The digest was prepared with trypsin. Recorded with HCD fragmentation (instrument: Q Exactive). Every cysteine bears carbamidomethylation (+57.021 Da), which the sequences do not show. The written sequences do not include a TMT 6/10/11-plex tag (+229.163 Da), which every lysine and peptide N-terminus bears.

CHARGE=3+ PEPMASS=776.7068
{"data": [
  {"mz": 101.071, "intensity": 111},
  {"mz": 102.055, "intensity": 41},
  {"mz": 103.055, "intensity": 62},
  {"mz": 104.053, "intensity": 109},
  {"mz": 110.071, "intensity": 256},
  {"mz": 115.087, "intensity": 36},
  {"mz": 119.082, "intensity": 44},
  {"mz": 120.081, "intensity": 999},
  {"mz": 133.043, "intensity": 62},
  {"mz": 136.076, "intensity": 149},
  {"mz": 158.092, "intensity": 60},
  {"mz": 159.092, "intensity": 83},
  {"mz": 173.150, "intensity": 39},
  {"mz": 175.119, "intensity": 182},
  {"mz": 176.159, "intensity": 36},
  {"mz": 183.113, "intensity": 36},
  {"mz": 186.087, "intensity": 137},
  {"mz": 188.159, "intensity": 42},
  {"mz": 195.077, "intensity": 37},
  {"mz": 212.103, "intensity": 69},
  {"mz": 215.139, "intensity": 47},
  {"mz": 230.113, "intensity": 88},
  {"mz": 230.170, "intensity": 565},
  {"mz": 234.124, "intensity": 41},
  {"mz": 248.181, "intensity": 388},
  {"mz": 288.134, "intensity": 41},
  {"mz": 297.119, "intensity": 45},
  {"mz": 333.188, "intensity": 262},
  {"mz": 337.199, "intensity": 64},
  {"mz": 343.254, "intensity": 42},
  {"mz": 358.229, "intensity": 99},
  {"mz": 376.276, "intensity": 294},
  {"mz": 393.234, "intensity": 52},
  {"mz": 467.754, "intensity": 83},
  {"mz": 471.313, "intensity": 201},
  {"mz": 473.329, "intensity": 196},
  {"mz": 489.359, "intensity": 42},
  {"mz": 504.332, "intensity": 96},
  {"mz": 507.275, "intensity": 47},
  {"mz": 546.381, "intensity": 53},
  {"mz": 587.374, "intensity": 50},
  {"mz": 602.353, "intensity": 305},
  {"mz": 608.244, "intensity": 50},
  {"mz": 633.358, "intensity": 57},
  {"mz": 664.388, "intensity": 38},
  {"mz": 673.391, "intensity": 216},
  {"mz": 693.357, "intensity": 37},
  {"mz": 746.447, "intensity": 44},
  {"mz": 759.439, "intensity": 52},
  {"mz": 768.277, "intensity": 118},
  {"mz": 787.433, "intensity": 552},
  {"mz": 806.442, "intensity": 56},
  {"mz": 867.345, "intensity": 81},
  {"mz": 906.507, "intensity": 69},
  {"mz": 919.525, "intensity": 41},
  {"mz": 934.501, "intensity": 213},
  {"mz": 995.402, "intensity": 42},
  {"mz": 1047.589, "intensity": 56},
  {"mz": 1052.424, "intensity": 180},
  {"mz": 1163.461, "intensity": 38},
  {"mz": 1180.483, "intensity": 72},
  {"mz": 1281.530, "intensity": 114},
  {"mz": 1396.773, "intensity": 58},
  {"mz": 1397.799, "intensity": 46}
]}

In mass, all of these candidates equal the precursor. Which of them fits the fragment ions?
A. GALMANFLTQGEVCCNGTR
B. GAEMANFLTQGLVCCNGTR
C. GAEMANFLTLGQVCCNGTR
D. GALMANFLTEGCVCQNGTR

A fits best. Matches among the b and y ions: 13 for A, 3 for B, 3 for C and 11 for D.

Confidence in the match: confident
Fragment annotation: immonium F = 120.081, tag ion = 230.170, b6 = 787.433, b4 = 602.353, y3 = 333.188, b5 = 673.391, b7 = 934.501, b3 = 471.313, y1 = 175.119, y9 = 1052.424, internal-AN = 186.087, y11 = 1281.530, immonium Q = 101.071, immonium M = 104.053, b2 = 358.229, internal-TQ = 230.113, y10 = 1180.483, a7 = 906.507, internal-TQ-H2O = 212.103, immonium C(cam) = 133.043, y1-NH3 = 158.092, b8 = 1047.589, a6 = 759.439, internal-LT = 215.139, y8 = 995.402, immonium E = 102.055, y10-NH3 = 1163.461